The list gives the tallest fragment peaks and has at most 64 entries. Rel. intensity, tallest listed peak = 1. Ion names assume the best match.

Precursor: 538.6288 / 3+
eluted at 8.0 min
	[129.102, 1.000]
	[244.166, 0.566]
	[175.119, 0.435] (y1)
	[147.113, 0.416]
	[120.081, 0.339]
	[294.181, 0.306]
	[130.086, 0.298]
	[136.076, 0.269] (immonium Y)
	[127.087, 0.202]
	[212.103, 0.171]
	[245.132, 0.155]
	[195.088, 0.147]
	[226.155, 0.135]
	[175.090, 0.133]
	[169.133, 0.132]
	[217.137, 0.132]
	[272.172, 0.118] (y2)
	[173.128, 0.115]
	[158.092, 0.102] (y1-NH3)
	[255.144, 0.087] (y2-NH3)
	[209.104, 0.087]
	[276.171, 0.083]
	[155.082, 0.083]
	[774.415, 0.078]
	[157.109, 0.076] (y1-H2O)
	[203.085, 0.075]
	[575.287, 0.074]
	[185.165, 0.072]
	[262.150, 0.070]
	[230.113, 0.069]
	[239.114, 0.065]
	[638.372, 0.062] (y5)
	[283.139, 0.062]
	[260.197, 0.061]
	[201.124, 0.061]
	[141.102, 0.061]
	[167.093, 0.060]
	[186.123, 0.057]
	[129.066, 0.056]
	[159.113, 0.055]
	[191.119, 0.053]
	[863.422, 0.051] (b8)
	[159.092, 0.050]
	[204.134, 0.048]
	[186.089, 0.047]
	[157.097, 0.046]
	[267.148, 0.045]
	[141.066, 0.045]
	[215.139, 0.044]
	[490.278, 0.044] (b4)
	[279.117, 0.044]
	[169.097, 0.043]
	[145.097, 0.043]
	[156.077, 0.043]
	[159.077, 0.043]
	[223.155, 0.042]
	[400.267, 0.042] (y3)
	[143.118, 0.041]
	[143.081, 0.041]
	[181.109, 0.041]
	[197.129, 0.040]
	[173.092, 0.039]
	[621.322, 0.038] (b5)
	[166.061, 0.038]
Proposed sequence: RYVAMGGQITHKPR (confidence 99%)
Mods: none
Chemical formula: C70H116N24O18S
Mass error: +1.6 ppm
Neutral mass: 1612.865 Da

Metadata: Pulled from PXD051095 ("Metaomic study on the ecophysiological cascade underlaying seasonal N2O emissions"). Proteolytic enzyme: trypsin. The mass spectrometer used was Q Exactive Plus, with HCD as the fragmentation method.